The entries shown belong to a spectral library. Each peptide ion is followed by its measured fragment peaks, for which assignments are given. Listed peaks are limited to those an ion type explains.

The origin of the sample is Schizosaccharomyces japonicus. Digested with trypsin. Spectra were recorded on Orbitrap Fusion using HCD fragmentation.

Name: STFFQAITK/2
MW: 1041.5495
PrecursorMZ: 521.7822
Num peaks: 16
120.080 30 F immonium
161.092 19 a2
189.087 22 b2
248.160 12 y2
318.145 12 b3-H2O
347.171 11 internal FQA
361.245 13 y3
427.737 8 y7 2+
432.279 14 y4
494.240 12 internal FFQA
512.776 8 parent-H2O 2+
513.277 10 parent-H2O 2+ iso1
543.316 16 y5-NH3
560.340 39 y5
707.409 98 y6
854.477 100 y7
Probability correct: 99%

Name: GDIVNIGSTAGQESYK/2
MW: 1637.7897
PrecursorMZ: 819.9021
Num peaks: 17
286.140 22 b3
385.207 15 b4
397.208 8 y3
482.227 11 b5-NH3
499.253 14 b5
526.250 7 y4
595.312 8 b6-NH3
612.335 17 b6
711.329 17 y6
782.367 13 y7
883.408 12 y8
884.413 12 y8 iso1
970.449 16 y9
1027.467 100 y10
1140.547 18 y11
1254.592 20 y12
1255.601 20 y12 iso1
Probability correct: 99%

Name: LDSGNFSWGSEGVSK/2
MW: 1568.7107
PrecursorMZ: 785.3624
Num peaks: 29
201.122 4 a2
229.117 10 b2
234.144 11 y2
390.233 10 y4
406.173 4 internal SGNF
470.188 11 b5-NH3
487.215 6 b5
519.274 7 y5
606.301 14 y6
616.274 6 b6-H2O
617.262 7 b6-NH3
634.280 10 b6
645.316 4 y7-H2O
662.795 7 y13-NH3 2+
663.331 65 y7
671.305 5 y13 2+
703.307 7 b7-H2O
704.292 7 b7-NH3
721.310 5 b7
776.364 5 parent-H2O 2+
776.852 4 parent-NH3 2+
849.409 57 y8
889.385 4 b8-H2O
936.440 100 y9
1065.486 4 y10-H2O
1083.507 40 y10
1197.552 11 y11
1254.574 10 y12
1341.599 9 y13
Probability correct: 99%

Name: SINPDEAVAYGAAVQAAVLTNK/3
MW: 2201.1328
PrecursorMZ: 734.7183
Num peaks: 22
136.075 18 Y immonium
173.128 50 a2
201.123 33 b2
261.156 12 y2
299.170 11 internal AVQ
315.165 21 b3
362.204 35 y3
413.168 14 internal PDEA
413.746 14 y8-H2O 2+
475.288 54 y4
574.354 37 y5
645.394 51 y6
716.430 99 y7
727.330 14 b7
808.385 12 b8-H2O
827.456 36 y8-NH3
844.488 100 y8
879.417 24 b9-H2O
897.438 27 b9
943.556 56 y9
1014.595 39 y10
1142.656 33 y12
Probability correct: 99%